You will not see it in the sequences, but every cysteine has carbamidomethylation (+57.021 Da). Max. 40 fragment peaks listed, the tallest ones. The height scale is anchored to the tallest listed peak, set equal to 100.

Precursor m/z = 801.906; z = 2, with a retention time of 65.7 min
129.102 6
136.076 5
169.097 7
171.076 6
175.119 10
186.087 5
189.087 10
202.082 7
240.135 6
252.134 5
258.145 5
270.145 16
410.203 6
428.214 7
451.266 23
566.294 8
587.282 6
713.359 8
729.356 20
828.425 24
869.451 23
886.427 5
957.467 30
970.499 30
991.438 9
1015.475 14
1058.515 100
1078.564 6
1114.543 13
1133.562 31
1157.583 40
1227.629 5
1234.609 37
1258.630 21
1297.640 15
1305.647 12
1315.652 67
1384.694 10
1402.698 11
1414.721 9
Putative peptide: STVGTVTEVYDYLR (very strong, 99%)
Modifications: none; Elemental formula: C71H111N17O25; Backbone bonds with an ion: 11 of 13; Observed mass: 1601.797 Da
Peak identities:
136.076  imm Y
171.076  b2-H2O
175.119  y1
189.087  b2
240.135  internal TVG-H2O
258.145  internal TVG
270.145  b3-H2O
428.214  b5-H2O
451.266  y3
566.294  y4
729.356  y5
828.425  y6
957.467  y7
1058.515  y8
1157.583  y9
1258.630  y10
1297.640  y11-H2O
1315.652  y11
1414.721  y12

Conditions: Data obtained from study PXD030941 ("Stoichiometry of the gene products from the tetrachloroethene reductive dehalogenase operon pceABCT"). Proteins were digested with trypsin. Note that the instrument was Orbitrap Exploris 480.